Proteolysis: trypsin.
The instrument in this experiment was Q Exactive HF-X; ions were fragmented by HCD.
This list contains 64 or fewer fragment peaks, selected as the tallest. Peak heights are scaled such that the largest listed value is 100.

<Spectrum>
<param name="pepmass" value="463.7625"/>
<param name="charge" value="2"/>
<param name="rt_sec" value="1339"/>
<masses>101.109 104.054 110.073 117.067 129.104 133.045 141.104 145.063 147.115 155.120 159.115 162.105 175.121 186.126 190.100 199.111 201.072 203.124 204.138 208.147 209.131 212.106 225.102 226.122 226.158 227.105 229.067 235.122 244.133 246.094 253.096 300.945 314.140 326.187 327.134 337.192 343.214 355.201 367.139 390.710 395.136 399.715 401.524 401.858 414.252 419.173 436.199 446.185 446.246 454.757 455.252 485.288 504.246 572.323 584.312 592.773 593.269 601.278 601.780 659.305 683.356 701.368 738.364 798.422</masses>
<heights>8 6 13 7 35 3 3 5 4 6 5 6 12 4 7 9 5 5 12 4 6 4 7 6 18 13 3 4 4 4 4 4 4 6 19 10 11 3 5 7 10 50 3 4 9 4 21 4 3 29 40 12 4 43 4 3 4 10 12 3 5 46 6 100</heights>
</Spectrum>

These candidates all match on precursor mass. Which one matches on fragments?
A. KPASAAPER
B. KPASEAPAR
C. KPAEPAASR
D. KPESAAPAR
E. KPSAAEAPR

Answer D: KPESAAPAR.

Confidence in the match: 0.99
Fragment ions:
* 175.121 = y1
* 343.214 = y3
* 414.252 = y4
* 485.288 = y5
* 572.323 = y6
* 701.368 = y7
* 798.422 = y8
* 399.715 = y8^2
* 226.158 = b2
* 355.201 = b3
* 584.312 = b6
* 326.187 = y3-NH3
* 683.356 = y7-H2O
* 390.710 = y8-H2O^2
* 208.147 = b2-H2O
* 209.131 = b2-NH3
* 337.192 = b3-H2O
* 101.109 = a1
* 454.757 = p-H2O^2
* 455.252 = p-NH3^2
* 199.111 = int. PE-CO
* 227.105 = int. PE
* 314.140 = int. PES